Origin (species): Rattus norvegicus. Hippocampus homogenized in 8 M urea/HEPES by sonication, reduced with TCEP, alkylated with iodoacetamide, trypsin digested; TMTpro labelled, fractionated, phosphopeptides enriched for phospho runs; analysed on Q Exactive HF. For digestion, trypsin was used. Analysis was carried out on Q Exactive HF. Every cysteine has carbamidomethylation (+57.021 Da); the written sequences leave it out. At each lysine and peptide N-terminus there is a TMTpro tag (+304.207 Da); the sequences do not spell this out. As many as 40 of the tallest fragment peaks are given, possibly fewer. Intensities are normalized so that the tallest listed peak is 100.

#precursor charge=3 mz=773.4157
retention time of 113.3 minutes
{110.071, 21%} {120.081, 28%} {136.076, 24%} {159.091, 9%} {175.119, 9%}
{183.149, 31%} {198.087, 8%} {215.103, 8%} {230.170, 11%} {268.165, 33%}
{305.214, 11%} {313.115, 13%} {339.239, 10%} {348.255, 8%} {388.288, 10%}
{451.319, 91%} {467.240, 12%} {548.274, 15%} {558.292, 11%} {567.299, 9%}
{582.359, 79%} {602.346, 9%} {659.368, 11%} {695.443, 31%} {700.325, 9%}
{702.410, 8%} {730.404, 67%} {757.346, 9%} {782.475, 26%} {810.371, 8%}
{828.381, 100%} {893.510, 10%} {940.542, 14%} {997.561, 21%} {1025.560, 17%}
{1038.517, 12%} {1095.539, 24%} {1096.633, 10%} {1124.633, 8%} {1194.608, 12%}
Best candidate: S[Phospho]LDGAPIGVVDQSLMK
P(correct): 0.99
PTMs: phosphorylation on S1; Formula: C86[13C]14H171N20[15N]4O33PS; Calculated mass: 2317.2250 Da; Error: +0.1 ppm; Intensity explained: 72%; From protein: Erythrocyte membrane protein band 4.1-like 2 (Epb41l2, A0A0G2K162); Residues: 545-560
Identified fragments:
215.103: VD internal
268.165: PIG internal
305.214: tag ion
451.319: y1
582.359: y2
602.346: b3-H3PO4
659.368: b4-H3PO4
695.443: y3
700.325: b3
730.404: b5-H3PO4
757.346: b4
782.475: y4
810.371: b5-H2O
828.381: b5
893.510: y5-NH3
940.542: b7-H3PO4
997.561: b8-H3PO4
1025.560: y6
1038.517: b7
1095.539: b8
1096.633: b9-H3PO4
1124.633: y7
1194.608: b9